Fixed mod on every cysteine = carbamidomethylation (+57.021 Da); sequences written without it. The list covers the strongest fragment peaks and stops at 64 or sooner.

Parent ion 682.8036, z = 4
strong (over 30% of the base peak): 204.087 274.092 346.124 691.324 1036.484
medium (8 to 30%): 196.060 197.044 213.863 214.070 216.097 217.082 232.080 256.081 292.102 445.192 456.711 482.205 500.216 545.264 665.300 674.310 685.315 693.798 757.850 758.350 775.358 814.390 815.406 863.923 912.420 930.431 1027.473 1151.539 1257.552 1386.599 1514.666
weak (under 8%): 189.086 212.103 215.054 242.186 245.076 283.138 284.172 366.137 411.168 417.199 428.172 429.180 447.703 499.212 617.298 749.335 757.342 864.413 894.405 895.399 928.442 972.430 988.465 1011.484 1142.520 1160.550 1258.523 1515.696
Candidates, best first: {"TDEVLKEDMVHTESSSHK plus O-linked sugar of composition HexNAc1Hex1NeuAc1 (+656.228 Da), site not determined": "90%"}
Observed mass: 2727.185 Da
Annotation:
- 274.092: ox NeuAc-H2O
- 1036.484: Y0^2
- 691.324: b12-17^2
- 346.124: b3
- 204.087: ox HexNAc
- 775.358: y7
- 217.082: b2
- 912.420: y8
- 445.192: b4
- 292.102: ox NeuAc
- 814.390: y14^2
- 1386.599: y12
- 758.350: y13^2+i
- 456.711: y8^2
- 757.850: y13^2
- 815.406: b7
- 930.431: b8
- 674.310: y6
- 545.264: y5
- 863.923: y15^2
- 1257.552: y11
- 693.798: y12^2
- 757.342: y7-18
- 1011.484: y9
- 189.086: a2
- 417.199: a4
- 1142.520: y10
- 928.442: y16^2
- 895.399: y8-17
- 894.405: y8-18
- 447.703: y8-18^2
- 1160.550: b10
- 242.186: internal LK
- 245.076: internal DE
- 749.335: y13-17^2
- 366.137: ox HexHexNAc
- 284.172: y2

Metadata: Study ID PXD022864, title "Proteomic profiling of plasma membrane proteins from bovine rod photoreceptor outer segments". The study covers Bos taurus and Mus musculus. For digestion, trypsin was used. Data were collected with HCD fragmentation on Q Exactive HF.